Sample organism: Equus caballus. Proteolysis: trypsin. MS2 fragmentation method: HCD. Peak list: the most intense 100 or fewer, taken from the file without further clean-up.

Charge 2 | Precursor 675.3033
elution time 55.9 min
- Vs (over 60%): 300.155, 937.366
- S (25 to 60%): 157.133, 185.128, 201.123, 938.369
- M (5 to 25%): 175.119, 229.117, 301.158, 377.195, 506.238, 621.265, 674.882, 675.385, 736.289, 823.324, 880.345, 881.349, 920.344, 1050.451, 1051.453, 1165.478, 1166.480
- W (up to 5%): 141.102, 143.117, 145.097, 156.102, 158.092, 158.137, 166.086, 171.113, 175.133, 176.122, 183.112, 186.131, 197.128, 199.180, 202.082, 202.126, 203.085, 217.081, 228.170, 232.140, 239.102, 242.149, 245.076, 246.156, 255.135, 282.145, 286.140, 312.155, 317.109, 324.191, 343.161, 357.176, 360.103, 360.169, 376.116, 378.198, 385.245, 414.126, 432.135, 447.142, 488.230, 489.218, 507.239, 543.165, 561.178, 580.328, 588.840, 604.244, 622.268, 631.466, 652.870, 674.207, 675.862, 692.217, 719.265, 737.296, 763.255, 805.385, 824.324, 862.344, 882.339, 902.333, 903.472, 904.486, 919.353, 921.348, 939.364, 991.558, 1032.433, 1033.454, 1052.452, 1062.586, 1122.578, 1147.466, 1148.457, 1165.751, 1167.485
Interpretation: ALDIGGSDDEMAR [99%]
Modified residues: none | Elemental formula: C53H88N16O23S | Explained intensity: 88% | Bonds covered: 11 of 12 | Protein: Acylamino-acid-releasing enzyme (APEH, A0A9L0T0T0) | Organism: Equus caballus
Peak labels:
- internal IG-CO, 143.117
- a2, 157.133
- y1-NH3, 158.092
- a2 isotope, 158.137
- internal IG, 171.113
- y1, 175.119
- y1 isotope, 176.122
- b2, 185.128
- b2 isotope, 186.131
- internal LD-CO, 201.123
- internal GGS, 202.082
- internal LD-CO isotope, 202.126
- internal MA, 203.085
- internal DE-CO, 217.081
- internal LD, 229.117
- internal DE, 245.076
- y2, 246.156
- b3-H2O, 282.145
- internal DIG, 286.140
- b3, 300.155
- b3 isotope, 301.158
- internal GGSD, 317.109
- internal DIGG, 343.161
- internal DDE, 360.103
- y3-NH3, 360.169
- internal DEM, 376.116
- y3, 377.195
- y3 isotope, 378.198
- y4-H2O, 488.230
- y4, 506.238
- y4 isotope, 507.239
- y5-NH3, 604.244
- y5, 621.265
- y5 isotope, 622.268
- y6-NH3, 719.265
- y6, 736.289
- y6 isotope, 737.296
- y7, 823.324
- y7 isotope, 824.324
- y8, 880.345
- y8 isotope, 881.349
- y9-H2O, 919.353
- y9-NH3, 920.344
- y9-NH3 isotope, 921.348
- y9, 937.366
- y9 isotope, 938.369
- y10-H2O, 1032.433
- y10, 1050.451
- y10 isotope, 1051.453
- y10 2nd isotope, 1052.452
- y11-H2O, 1147.466
- y11-NH3, 1148.457
- y11, 1165.478
- y11 isotope, 1166.480
- y11 2nd isotope, 1167.485